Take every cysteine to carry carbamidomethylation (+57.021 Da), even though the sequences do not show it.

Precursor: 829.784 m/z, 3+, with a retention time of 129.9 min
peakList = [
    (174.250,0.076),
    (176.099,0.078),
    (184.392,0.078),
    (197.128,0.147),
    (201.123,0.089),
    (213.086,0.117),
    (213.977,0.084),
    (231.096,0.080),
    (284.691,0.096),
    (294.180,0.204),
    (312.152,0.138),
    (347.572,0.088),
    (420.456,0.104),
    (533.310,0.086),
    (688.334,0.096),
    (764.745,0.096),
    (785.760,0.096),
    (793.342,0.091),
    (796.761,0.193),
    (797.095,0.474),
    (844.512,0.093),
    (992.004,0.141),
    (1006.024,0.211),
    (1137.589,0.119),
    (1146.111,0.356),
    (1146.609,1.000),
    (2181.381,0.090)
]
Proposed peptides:
#1 VPPAINQFTQALDRQTATQLFK, probability 60%
Neutral mass: 2486.330 Da
Annotated peaks: 197.13 b2, 294.18 b3, 796.76 y21^3, 797.10 y21^3 13C, 1137.59 y20-NH3^2, 1146.11 y20^2

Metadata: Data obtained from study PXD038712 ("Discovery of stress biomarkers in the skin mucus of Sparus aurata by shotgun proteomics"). The biological source of the sample is Sparus aurata. The sample: material: skin mucus; treatment: hypoxia. The proteins underwent trypsin digestion. Spectrometer: Q Exactive.